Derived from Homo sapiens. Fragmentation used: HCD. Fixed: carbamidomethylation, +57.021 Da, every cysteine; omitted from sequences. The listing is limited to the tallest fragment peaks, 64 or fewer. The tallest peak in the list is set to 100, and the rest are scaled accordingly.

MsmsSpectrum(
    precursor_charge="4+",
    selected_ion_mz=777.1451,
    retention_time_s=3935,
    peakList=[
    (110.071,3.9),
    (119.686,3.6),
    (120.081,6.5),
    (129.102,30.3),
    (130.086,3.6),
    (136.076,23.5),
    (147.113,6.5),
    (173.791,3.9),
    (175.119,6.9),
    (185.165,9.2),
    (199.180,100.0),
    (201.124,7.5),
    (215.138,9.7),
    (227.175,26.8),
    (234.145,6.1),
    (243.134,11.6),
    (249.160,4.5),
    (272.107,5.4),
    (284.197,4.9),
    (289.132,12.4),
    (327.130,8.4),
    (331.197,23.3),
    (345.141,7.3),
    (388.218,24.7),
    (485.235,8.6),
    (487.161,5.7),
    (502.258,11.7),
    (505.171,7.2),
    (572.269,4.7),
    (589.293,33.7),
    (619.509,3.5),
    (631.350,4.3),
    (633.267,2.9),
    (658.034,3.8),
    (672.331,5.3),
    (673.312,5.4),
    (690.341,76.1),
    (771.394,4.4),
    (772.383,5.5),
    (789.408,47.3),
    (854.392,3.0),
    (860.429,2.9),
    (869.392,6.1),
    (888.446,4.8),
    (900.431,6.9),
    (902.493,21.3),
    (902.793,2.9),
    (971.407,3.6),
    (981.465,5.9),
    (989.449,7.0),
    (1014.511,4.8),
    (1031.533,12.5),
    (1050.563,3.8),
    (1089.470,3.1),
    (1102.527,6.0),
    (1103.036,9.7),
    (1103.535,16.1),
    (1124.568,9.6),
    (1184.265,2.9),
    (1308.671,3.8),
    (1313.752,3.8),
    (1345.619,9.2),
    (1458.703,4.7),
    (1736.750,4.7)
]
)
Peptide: IIGGTECKPHSRPYMAYLEIVTSNGPSK (fairly high, 90%)
Molecular formula: C136H217N37O42S2
Monoisotopic mass: 3104.5423 Da
Matched intensity: 79%
Species: Homo sapiens
Stretches of unproven order: G4-Y17
What each peak is:
a_2: 199.180
y_7: 690.341
y_8: 789.408
y_6: 589.293
y_1-H2O: 129.102
b_2: 227.175
y_4: 388.218
imm Y: 136.076
y_3: 331.197
y_9: 902.493
b_19^2+ iso2: 1103.535
y_10: 1031.533
CK internal: 289.132
y_5: 502.258
LE internal: 243.134
LE-CO internal: 215.138
b_19^2+ iso1: 1103.036
y_5-NH3: 485.235
VT internal: 201.124
GGTE internal: 345.141
y_1: 147.113
y_2: 234.145
b_19^2+: 1102.527
b_17^2+: 981.465
y_8-NH3: 772.383
y_7-NH3: 673.312
y_7-H2O: 672.331
b_3: 284.197
y_10-NH3: 1014.511
y_6-NH3: 572.269
y_8-H2O: 771.394
imm H: 110.071
y_1-NH3: 130.086